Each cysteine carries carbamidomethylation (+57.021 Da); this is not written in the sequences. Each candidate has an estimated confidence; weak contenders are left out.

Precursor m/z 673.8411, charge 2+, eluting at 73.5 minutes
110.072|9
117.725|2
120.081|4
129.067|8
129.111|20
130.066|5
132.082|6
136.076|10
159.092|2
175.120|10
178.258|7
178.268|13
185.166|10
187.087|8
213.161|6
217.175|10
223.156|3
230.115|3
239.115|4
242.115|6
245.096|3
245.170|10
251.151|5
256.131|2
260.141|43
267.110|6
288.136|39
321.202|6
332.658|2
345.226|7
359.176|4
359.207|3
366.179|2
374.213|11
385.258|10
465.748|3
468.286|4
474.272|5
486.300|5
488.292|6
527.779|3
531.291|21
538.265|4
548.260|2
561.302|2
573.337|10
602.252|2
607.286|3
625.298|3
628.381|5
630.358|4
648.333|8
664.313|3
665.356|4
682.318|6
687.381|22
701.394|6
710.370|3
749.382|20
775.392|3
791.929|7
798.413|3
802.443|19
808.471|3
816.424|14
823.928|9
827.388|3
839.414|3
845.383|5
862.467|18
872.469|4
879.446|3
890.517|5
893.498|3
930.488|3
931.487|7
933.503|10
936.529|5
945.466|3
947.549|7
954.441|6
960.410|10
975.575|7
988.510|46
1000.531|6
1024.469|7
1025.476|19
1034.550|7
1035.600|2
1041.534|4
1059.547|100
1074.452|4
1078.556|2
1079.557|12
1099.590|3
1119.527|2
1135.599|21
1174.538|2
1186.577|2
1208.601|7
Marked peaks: y1 (175.12), y3 (385.26), y4 (486.30), y5 (573.34), y6 (701.39), y7 (802.44), y8 (931.49), y9 (988.51), y10 (1059.55), b2 (288.14), b3 (359.18), y10-H2O (1041.53), a2 (260.14), imm(W) (159.09)
Peptide candidates:
1. TWAGETQSTPLR - 99%
Chemical formula: C58H91N17O20 | Theoretical neutral mass: 1345.6626 Da | Precursor error: +3.7 ppm | Share of listed intensity explained: 36% | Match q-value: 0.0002 | Source protein: Probable oxidoreductase protein (RHE_CH01427, Q2KAA6) | Location: 170-181 | Measured neutral mass: 1345.668 Da | Order not fixed by the main ion series: T1-W2, P10-L11
Further peaks fit a co-eluting peptide: HIDTASGYDNEEGVGEGIR [z=3] - b2 (251.15), y3 (345.23), b3 (366.18), y4 (474.27), y5 (531.29), b5 (538.27), b6 (625.30), y6 (630.36), b7 (682.32), y7 (687.38), y8 (816.42), b8 (845.38), y9 (945.47), b9 (960.41), b10 (1074.45), y11 (1174.54)

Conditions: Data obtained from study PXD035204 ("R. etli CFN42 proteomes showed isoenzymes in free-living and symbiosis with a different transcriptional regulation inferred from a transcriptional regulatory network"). The material is from Rhizobium etli CFN 42. Conditions of this sample: strain: CFN42; material: bacteroids from root nodules; setting: symbiosis with Phaseolus vulgaris; time: 18 days post-inoculation. Protease for the digest: trypsin. Acquisition details: instrument LTQ, fragmentation HCD.